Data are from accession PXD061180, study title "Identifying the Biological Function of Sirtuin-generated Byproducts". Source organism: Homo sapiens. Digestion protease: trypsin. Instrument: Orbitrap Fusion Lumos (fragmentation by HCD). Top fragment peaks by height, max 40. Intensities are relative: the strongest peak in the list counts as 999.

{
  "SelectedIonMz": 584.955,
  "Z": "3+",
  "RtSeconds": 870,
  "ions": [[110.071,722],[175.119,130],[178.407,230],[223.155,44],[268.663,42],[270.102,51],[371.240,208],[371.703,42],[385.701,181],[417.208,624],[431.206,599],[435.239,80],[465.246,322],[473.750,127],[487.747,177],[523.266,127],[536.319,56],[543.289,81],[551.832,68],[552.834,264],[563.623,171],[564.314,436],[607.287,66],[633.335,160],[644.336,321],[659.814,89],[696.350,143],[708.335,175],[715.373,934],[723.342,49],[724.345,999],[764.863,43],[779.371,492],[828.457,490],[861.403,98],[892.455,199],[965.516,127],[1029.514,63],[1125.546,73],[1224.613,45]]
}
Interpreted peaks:
175.12 → y1+
435.24 → y3+
607.29 → y5+
708.34 → y6+
779.37 → y7+
892.46 → y8+
1029.51 → y9+
465.25 → b1+
564.31 → b2+
724.35 → b3+
861.40 → b4+
431.21 → b4++
487.75 → b5++
523.27 → b6++
659.81 → b9++
371.24 → y3-CH4SO+
543.29 → y5-CH4SO+
644.34 → y6-CH4SO+
715.37 → y7-CH4SO+
828.46 → y8-CH4SO+
965.52 → y9-CH4SO+
1125.55 → y10-CH4SO+
1224.61 → y11-CH4SO+
536.32 → a2+
696.35 → a3+
563.62 → precursor-CH4SO+++
110.07 → imm H
Proposed peptide: (tmtpro)-C(cam)VC(cam)HLATGDM(ox)LR
Estimated confidence: 0.99
Close rivals: none
Formula: C65[13C]7H122N20[15N]2O22S3; Monoisotopic mass: 1751.8442 Da; Bond coverage: 9 of 11; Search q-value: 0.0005; Specificity: one end was not made by the enzyme